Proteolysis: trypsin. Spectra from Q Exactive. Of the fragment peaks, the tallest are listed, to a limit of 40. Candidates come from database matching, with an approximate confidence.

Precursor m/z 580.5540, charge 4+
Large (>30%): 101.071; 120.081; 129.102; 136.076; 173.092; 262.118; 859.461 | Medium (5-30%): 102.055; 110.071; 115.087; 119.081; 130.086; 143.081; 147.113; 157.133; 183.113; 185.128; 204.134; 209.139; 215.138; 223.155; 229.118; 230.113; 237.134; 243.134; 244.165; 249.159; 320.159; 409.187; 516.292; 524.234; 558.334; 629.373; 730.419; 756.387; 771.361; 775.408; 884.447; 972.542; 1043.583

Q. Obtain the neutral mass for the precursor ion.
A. A neutral mass of 2318.187 Da follows from (m/z − 1.00728) × 4.

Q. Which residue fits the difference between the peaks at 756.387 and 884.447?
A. Gap: 128.060 | Match: glutamine (Q) | Residue mass: 128.059

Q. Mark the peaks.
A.
- 147.113: y1+ +K
- 244.165: y2+ +P
- 558.334: y5+ +GRT
- 629.373: y6+ +A
- 730.419: y7+ +T
- 859.461: y8+ +E
- 972.542: y9+ +I
- 1043.583: y10+ +A
- 229.118: b2+ +ID
- 756.387: b6+
- 884.447: b7+ +Q
- 129.102: y1-H2O+
- 130.086: y1-NH3+
- 230.113: int(TAG)
- 101.071: imm(Q)
- 102.055: imm(E)
- 136.076: imm(Y)

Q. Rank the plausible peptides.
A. IDERLEQYTQAIETAGRTPK
Estimated probability: 0.99
Lower-ranked matches: n/a